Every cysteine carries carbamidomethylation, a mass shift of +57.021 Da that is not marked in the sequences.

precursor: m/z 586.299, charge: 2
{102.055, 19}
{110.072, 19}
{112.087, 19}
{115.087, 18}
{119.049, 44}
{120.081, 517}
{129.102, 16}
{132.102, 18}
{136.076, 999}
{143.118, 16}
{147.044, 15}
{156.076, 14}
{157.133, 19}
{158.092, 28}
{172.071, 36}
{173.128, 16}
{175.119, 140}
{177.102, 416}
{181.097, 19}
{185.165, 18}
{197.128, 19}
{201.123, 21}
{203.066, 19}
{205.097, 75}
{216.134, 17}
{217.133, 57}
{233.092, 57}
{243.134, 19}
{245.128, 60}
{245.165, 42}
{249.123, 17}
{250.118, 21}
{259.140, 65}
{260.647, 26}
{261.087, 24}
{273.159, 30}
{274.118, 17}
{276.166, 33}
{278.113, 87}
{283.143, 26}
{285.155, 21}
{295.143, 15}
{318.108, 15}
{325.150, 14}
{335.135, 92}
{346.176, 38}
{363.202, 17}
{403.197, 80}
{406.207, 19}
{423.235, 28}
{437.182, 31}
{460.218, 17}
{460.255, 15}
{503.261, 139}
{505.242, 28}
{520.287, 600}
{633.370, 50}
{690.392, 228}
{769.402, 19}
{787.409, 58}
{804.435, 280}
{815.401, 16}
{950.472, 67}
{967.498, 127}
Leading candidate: GFYNGLPFTR - near certain, 99%
Modified residues: none
Molecular formula: C56H78N14O14
Calculated mass: 1170.5822 Da
Matched intensity: 84%
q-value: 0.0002
Measured neutral mass: 1170.583 Da
Residues whose order the peaks leave open: G1-F2
Peak annotations:
ion	m/z
imm. Y	136.076
y(4)	520.287
imm. F	120.081
a(2)	177.102
y(7)	804.435
y(6)	690.392
y(1)	175.119
y(4)-NH3	503.261
y(8)	967.498
internal YNG	335.135
internal YN	278.113
b(2)	205.097
y(8)-NH3	950.472
y(2)-NH3	259.140
internal PF	245.128
y(7)-NH3	787.409
internal PF-CO	217.133
y(5)	633.370
internal PFT	346.176
internal NG	172.071
y(2)	276.166
y(1)-NH3	158.092
y(3)	423.235
internal YN-CO	250.118
internal NGL	285.155
y(3)-NH3	406.207
imm. R-NH3	112.087
internal FT	249.123

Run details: Sample: Synechococcus elongatus PCC 7942 = FACHB-805. The sample: strain: PCC 7942; material: isolated thylakoid membranes; genotype: wild type; medium: BG11; treatment: growth light (40 µmol photons m-2 s-1); time: 14 days. Protein digestion was performed with trypsin. Measured on Q Exactive.